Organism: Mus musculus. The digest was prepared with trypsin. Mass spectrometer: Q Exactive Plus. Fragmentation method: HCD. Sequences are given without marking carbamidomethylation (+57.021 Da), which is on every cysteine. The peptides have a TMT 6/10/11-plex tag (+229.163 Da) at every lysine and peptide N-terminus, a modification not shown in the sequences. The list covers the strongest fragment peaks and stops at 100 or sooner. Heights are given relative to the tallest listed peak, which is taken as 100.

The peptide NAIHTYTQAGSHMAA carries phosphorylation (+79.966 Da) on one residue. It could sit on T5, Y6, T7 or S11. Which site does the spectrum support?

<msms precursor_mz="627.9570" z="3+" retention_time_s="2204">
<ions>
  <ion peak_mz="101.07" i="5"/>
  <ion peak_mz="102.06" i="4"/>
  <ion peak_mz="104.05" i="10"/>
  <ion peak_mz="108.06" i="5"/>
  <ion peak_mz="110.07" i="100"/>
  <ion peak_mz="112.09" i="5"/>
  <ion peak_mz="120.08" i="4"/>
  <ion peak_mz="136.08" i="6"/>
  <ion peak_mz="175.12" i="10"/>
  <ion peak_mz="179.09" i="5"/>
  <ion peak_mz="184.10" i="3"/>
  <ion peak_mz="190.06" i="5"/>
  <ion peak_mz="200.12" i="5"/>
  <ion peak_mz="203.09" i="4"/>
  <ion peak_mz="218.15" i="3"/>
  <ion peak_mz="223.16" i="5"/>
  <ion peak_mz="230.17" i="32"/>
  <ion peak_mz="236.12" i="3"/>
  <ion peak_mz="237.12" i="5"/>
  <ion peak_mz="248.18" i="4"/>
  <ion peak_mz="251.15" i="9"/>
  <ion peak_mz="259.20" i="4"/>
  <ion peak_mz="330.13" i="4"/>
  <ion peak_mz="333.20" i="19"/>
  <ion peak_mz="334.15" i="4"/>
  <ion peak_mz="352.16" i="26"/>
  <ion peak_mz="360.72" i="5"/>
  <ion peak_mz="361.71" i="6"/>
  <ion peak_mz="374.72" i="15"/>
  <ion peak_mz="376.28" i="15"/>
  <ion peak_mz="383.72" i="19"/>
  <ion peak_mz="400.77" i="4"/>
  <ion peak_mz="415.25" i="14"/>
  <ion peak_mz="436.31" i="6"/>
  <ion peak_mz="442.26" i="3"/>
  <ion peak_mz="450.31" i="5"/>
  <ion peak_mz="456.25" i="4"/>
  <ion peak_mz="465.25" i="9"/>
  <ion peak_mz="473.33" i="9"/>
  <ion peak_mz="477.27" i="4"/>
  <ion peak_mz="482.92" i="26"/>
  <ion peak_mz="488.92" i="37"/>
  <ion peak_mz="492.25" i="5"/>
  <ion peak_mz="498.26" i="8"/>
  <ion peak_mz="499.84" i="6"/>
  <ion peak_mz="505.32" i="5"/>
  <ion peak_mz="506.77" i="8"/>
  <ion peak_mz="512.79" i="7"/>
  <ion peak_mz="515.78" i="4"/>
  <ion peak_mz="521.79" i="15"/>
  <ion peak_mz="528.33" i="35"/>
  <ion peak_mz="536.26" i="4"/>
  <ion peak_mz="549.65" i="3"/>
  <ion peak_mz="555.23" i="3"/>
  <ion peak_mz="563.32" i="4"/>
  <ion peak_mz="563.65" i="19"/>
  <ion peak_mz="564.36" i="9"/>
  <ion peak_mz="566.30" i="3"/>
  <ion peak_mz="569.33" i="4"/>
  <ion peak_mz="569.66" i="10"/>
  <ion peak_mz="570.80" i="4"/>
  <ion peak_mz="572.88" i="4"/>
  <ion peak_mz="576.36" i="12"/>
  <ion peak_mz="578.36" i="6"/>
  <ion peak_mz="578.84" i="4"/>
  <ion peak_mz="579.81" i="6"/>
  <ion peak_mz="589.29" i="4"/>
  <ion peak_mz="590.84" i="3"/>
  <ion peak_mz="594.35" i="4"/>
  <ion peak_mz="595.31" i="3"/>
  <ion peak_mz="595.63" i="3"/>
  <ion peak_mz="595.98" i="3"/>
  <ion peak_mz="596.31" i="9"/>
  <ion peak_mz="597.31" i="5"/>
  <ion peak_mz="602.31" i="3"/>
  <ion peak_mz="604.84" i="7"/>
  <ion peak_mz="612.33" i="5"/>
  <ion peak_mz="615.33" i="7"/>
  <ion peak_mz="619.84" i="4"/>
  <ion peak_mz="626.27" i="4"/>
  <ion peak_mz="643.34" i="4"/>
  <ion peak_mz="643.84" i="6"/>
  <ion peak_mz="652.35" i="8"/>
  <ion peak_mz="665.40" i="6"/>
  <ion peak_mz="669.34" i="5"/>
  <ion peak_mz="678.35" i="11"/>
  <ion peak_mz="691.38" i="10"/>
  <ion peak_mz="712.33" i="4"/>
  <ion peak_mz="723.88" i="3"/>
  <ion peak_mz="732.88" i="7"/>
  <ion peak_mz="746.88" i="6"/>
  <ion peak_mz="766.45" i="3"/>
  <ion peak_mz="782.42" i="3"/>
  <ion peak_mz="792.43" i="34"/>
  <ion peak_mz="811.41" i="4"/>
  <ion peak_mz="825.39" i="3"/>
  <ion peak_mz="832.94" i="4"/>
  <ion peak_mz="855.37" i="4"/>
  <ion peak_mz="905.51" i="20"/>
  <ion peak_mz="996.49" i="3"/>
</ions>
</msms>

Placement on S11 fits b8++ at 579.81, b9++ at 615.33 and b10++ at 643.84; placement on T7 does not. The modification must be on S11, not on Y6, to fit b6++ at 465.25, b9++ at 615.33 and b10++ at 643.84. The ions b5++ at 383.72, b6++ at 465.25 and b9++ at 615.33 fit S11 and not T5. It sits on S11: NAIHTYTQAGS(+79.97)HMAA.

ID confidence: 0.99
Annotation: 101.07 imm Q; 104.05 imm M; 110.07 imm H; 136.08 imm Y; 230.17 tag ion; 333.20 b4++; 374.72 b5-H2O++; 383.72 b5++; 415.25 b2+; 456.25 b6-H2O++; 465.25 b6++; 506.77 b7-H2O++; 515.78 b7++; 528.33 b3+; 555.23 y6-H3PO4+; 570.80 b8-H2O++; 579.81 b8++; 595.31 p-H3PO4+++; 615.33 b9++; 626.27 y7-H3PO4+; 643.84 b10++; 665.40 b4+; 678.35 b11-H3PO4++; 746.88 b12-H3PO4++; 766.45 b5+; 855.37 y9-H3PO4+